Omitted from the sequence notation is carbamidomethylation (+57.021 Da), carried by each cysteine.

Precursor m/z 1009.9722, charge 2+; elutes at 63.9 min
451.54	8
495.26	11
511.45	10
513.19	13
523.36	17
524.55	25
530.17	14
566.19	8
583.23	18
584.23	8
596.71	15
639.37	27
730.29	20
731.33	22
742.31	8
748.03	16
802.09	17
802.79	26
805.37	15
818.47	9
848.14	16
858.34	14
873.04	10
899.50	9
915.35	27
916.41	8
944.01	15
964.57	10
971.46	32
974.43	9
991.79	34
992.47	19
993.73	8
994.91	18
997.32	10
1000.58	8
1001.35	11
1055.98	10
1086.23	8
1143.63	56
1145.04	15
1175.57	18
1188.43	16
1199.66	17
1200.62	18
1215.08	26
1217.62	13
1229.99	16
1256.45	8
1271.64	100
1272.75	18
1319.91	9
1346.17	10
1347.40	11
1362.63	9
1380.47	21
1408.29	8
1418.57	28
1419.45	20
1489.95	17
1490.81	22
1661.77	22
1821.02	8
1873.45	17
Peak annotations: [(524.55, "y4"), (639.37, "y5"), (915.35, "y7"), (1143.63, "y9"), (1271.64, "y11"), (1418.57, "y12"), (1489.95, "y13"), (1661.77, "y15"), (530.17, "b6"), (805.37, "b9"), (1217.62, "b13"), (1380.47, "b14"), (513.19, "b6-NH3"), (583.23, "b7-H2O"), (730.29, "b8-H2O"), (731.33, "b8-NH3"), (858.34, "b10-H2O"), (974.43, "b11-NH3"), (1199.66, "b13-H2O"), (1200.62, "b13-NH3"), (1362.63, "b14-H2O"), (1001.35, "prec-H2O²⁺"), (916.41, "y7 M+1"), (1272.75, "y11 M+1"), (1419.45, "y12 M+1")]
Proposed peptide: GDNAGDAFGADLLYDYLTK
Match confidence: confident, 99%
Mods: none; Monoisotopic mass: 2017.9269 Da; Explained intensity: 51%; Bonds covered: 10 of 18; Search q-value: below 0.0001; Residues whose order the peaks leave open: G1-A4, G5-D6, D11-L12, Y16-K19

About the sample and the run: Organism of origin: Verticillium longisporum. Experimental condition: strain: Vl43; material: culture supernatant (exoproteome); medium: simulated xylem medium; time: 4 days in test medium after 4 days pre-culture. The enzyme used for digestion was trypsin. The instrument in this experiment was LTQ Orbitrap Velos; ions were fragmented by CID. Fragments were measured at unit resolution, so match them within 0.5 m/z.